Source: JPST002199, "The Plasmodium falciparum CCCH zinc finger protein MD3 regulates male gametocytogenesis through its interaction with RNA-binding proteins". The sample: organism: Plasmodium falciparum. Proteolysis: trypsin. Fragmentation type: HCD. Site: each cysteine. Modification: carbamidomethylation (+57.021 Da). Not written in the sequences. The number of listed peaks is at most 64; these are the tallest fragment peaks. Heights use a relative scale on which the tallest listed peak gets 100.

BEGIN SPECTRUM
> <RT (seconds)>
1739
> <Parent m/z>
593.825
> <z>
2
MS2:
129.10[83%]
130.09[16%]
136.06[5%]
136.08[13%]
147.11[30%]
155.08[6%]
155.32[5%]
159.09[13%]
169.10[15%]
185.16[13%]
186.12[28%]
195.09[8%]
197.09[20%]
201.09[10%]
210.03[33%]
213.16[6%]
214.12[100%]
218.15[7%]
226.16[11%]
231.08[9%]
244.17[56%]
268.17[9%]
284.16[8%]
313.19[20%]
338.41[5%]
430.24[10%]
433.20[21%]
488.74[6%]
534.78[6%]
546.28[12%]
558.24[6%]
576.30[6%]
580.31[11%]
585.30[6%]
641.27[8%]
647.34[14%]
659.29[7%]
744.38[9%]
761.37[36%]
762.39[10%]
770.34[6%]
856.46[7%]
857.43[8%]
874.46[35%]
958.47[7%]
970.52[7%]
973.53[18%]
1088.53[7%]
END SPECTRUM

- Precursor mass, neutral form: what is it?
  Subtract 1.00728 from the m/z and multiply the result by 2: 1185.635 Da.

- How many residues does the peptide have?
  The peptide has 11 residues.

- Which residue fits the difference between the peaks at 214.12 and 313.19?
  Taking the difference yields 99.07, in agreement with valine (V), residue mass 99.07.

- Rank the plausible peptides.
  VNVLNTLNGDK
Certainty: secure, 99%

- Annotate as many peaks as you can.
  b2 214.12, y1-H2O 129.10, y7 761.37, y8 874.46, y1 147.11, a2 186.12, y4 433.20, b2-NH3 197.09, b3 313.19, y9 973.53, y1-NH3 130.09, y6 647.34, internal-VL-CO 185.16, y5 546.28, y8-NH3 857.43, y8-H2O 856.46, precursor-NH3²⁺ 585.30, internal-VL 213.16

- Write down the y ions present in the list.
  y1, y4, y5, y6, y7, y8 and y9.

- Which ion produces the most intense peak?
  The annotation at m/z 214.12 is b2, which stands for the first 2 residues (VN), charge 1+.